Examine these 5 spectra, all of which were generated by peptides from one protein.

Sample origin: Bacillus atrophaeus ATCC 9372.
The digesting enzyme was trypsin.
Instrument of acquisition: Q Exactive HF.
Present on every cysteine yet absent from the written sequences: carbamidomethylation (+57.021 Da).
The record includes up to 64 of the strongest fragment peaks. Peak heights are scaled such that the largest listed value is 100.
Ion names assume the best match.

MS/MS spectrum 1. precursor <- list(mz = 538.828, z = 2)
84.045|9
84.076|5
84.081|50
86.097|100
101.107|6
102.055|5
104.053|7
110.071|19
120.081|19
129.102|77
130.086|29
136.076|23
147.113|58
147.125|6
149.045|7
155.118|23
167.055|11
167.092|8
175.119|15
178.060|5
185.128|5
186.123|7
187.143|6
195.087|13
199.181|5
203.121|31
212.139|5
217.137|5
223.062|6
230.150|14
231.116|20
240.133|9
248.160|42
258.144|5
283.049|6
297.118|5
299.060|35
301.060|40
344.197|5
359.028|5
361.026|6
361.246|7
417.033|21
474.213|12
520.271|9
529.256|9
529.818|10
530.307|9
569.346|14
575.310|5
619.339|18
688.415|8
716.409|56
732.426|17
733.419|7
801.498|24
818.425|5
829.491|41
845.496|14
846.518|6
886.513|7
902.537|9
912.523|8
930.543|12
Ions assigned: 147.113 y1 | 248.160 y2 | 361.246 y3 | 569.346 b5 | 716.409 b6 | 829.491 b7 | 930.543 b8 | 129.102 y1-H2O | 130.086 y1-NH3 | 230.150 y2-H2O | 912.523 b8-H2O | 688.415 a6 | 801.498 a7 | 529.818 parent-H2O++ | 530.307 parent-NH3++ | 84.045 imm. E-H2O | 84.081 imm. K-NH3 | 86.097 imm. L/I | 101.107 imm. K | 102.055 imm. E | 120.081 imm. F
Hits: {"VRELAFLTK": "99%"}

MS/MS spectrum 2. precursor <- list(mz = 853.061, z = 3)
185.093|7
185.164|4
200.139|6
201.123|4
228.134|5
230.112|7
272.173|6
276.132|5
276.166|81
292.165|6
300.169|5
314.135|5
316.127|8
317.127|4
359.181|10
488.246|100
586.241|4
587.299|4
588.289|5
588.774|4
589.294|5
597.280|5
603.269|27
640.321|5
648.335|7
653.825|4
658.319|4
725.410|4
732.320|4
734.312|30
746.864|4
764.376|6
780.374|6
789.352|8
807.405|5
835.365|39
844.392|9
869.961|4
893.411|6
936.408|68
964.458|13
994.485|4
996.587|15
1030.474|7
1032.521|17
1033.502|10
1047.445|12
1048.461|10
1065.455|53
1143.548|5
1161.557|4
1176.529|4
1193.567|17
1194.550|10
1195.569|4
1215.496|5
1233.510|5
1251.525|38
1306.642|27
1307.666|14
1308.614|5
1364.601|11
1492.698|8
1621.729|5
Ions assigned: 276.166 y2 | 488.246 y4 | 603.269 y5 | 734.312 y6 | 835.365 y7 | 936.408 y8 | 1065.455 y9 | 1251.525 y10 | 1364.601 y11 | 1048.461 y18++ | 292.165 b2 | 648.335 b6 | 893.411 b8 | 964.458 b9 | 1193.567 b11 | 597.280 b11++ | 1306.642 b12 | 653.825 b12++ | 1492.698 b13 | 746.864 b13++ | 586.241 y5-NH3 | 1047.445 y9-H2O | 1233.510 y10-H2O | 1176.529 b11-NH3 | 588.289 b11-H2O++ | 588.774 b11-NH3++ | 228.134 internal-GLG | 230.112 internal-TQ | 272.173 internal-LW-CO | 300.169 internal-LW | 314.135 internal-PDT | 316.127 internal-WE | 317.127 internal-MNA
Hits: {"YKGLGEMNATQLWETTMDPDTR": "99%"}

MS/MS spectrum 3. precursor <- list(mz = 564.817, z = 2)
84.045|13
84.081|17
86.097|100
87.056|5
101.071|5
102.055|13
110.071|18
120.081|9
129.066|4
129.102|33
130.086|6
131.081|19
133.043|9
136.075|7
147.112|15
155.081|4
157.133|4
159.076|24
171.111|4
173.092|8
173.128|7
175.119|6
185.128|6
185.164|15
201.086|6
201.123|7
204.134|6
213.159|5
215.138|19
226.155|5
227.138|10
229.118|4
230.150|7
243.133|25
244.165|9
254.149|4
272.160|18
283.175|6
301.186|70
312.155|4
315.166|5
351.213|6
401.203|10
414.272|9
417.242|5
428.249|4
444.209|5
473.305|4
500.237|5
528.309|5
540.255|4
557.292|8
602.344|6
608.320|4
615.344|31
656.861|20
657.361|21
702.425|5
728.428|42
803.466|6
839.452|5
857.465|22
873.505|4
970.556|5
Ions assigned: 147.112 y1 | 204.134 y2 | 301.186 y3 | 414.272 y4 | 528.309 y5 | 615.344 y6 | 728.428 y7 | 857.465 y8 | 970.556 y9 | 159.076 b2 | 272.160 b3 | 401.203 b4 | 129.102 y1-H2O | 130.086 y1-NH3 | 283.175 y3-H2O | 839.452 y8-H2O | 254.149 b3-H2O | 131.081 a2 | 244.165 a3 | 155.081 internal-PG | 157.133 internal-AL-CO | 173.128 internal-IS-CO | 185.128 internal-AL | 201.123 internal-IS | 215.138 internal-LE-CO | 243.133 internal-LE | 315.166 internal-ISN | 428.249 internal-ISNL | 444.209 internal-EISN | 84.045 imm. E-H2O | 84.081 imm. K-NH3 | 86.097 imm. L/I | 87.056 imm. N | 102.055 imm. E
Hits: {"SALEISNLPGK": "99%"}

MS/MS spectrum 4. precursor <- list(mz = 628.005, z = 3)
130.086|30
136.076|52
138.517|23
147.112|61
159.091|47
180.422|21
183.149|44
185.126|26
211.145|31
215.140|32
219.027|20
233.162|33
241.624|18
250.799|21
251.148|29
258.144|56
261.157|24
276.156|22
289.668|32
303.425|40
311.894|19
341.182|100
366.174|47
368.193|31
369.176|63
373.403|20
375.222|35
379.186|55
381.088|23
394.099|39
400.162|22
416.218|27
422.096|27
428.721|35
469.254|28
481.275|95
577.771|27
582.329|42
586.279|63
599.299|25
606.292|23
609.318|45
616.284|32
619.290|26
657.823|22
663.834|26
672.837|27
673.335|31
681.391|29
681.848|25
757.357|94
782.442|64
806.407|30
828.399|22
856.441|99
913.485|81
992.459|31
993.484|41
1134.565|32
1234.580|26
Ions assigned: 147.112 y1 | 261.157 y3 | 469.254 y5 | 582.329 y6 | 681.391 y7 | 782.442 y8 | 913.485 y9 | 757.357 b7 | 379.186 b7++ | 856.441 b8 | 428.721 b8++ | 130.086 y1-NH3
Hits: {"M[+15.9949]GRPAVEVIMTVLHAGGK": "99%"}

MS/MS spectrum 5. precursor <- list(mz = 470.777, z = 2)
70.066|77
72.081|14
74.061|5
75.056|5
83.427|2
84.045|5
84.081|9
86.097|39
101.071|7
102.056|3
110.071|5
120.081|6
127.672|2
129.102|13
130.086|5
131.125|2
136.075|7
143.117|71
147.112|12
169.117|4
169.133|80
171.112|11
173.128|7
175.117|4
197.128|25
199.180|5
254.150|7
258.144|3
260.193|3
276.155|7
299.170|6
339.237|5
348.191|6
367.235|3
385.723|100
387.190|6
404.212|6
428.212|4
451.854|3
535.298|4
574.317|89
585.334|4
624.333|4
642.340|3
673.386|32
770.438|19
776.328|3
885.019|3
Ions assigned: 147.112 y1 | 276.155 y2 | 404.212 y3 | 574.317 y5 | 673.386 y6 | 770.438 y7 | 385.723 y7++ | 171.112 b2 | 367.235 b4 | 129.102 y1-H2O | 130.086 y1-NH3 | 258.144 y2-H2O | 387.190 y3-NH3 | 143.117 a2 | 339.237 a4 | 169.133 internal-PV-CO | 197.128 internal-PV | 254.150 internal-PVG | 299.170 internal-GIQ | 428.212 internal-GIQE | 624.333 internal-PVGIQE | 70.066 imm. P | 72.081 imm. V | 84.045 imm. E-H2O | 84.081 imm. K-NH3 | 86.097 imm. L/I | 101.071 imm. Q | 102.056 imm. E
Hits: {"GIPVGIQEK": "99%"}

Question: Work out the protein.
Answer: DNA gyrase subunit B (gyrB, A0ABN3ZGD7).

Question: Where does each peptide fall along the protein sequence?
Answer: GIPVGIQEK (79-87), MGRPAVEVIMTVLHAGGK (88-105), VRELAFLTK (193-201), SALEISNLPGK (400-410), YKGLGEMNATQLWETTMDPDTR (573-594).

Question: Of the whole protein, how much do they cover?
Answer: 11% (69 of 638 residues).